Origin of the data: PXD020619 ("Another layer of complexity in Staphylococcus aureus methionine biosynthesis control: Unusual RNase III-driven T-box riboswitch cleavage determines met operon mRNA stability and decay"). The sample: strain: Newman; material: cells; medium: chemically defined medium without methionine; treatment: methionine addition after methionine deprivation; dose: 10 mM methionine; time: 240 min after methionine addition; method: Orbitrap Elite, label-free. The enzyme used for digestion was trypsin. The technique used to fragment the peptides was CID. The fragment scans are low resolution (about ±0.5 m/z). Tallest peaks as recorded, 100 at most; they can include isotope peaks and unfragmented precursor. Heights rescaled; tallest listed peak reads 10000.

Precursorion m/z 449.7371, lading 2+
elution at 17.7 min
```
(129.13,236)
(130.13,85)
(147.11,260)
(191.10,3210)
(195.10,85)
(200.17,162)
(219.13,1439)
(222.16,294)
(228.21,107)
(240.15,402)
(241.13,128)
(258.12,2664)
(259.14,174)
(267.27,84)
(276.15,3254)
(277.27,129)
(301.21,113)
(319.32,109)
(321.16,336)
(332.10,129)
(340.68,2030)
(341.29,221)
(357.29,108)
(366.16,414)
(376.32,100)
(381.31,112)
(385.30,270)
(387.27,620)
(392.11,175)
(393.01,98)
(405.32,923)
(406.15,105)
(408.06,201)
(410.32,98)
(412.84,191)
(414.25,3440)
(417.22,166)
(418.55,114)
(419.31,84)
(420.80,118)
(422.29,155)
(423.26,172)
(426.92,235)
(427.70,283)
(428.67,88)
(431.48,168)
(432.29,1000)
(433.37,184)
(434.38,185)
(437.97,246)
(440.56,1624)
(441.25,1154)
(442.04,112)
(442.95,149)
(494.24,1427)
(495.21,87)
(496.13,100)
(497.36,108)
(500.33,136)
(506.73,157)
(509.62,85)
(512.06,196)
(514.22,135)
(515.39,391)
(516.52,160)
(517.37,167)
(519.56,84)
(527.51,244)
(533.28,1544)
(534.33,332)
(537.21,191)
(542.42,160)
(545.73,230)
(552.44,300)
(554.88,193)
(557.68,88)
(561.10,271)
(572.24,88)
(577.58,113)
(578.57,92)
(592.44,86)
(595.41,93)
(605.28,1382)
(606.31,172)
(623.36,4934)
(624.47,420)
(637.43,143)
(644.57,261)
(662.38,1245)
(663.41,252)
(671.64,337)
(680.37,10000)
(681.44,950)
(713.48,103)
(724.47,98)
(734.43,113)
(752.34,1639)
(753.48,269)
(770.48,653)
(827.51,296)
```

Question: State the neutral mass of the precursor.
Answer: 897.460 Da, obtained as 2 × (m/z − 1.00728).

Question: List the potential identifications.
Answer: AFFKEEK - 99%

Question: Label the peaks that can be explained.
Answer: y5 = 680.37, b5 = 623.36, y6++ = 414.25, y2 = 276.15, a2 = 191.10, y2-H2O or y4-H2O++ = 258.12, y5++ = 340.68, b6 = 752.34, prec-H2O++ = 440.56, y4 = 533.28, b2 = 219.13, b4 = 494.24, b5-H2O = 605.28, y5-H2O = 662.38, y5 13C = 681.44, y3 or y6-H2O++ = 405.32, y3-H2O = 387.27, b5 13C = 624.47, b3 = 366.16, y4-H2O = 515.39, y4 13C = 534.33, y6 = 827.51, b6 13C = 753.48, y1 = 147.11, y1-H2O = 129.13, y4-H2O 13C = 516.52, b4 13C = 495.21

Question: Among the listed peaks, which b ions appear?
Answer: b2, b3, b4, b5 and b6.

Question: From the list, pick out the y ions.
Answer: y1, y2, y4, y5 and y6.

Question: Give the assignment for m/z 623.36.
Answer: It is b5 at m/z 623.36: the first 5 residues (AFFKE), charge 1+.

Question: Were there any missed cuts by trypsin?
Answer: 1, after K4.